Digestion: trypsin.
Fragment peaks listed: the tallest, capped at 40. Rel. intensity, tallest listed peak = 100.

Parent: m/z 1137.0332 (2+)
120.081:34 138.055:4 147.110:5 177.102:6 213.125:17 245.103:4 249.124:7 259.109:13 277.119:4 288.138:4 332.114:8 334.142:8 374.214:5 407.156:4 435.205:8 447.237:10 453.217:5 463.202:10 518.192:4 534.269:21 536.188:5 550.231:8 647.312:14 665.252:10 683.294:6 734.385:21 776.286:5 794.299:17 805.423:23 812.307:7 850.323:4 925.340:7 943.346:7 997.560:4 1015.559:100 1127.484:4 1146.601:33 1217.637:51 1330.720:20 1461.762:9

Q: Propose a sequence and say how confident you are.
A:
* EFGFSDEMIAMPIASLSGGWK: firm, 99%

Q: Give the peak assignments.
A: 120.08 is immonium F, 249.12 is a2, 259.11 is b2-H2O, 277.12 is b2, 334.14 is b3, 407.16 is internal-GFSD, 447.24 is y4, 463.20 is b4-H2O, 534.27 is y5, 550.23 is b5-H2O, 665.25 is b6-H2O, 734.39 is y7, 794.30 is b7-H2O, 805.42 is y8, 812.31 is b7, 925.34 is b8-H2O, 943.35 is b8, 1015.56 is y10, 1127.48 is b10, 1146.60 is y11, 1217.64 is y12, 1330.72 is y13, 1461.76 is y14

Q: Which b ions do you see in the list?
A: b2, b3, b7, b8 and b10.

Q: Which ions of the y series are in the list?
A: y4, y5, y7, y8, y10, y11, y12, y13 and y14.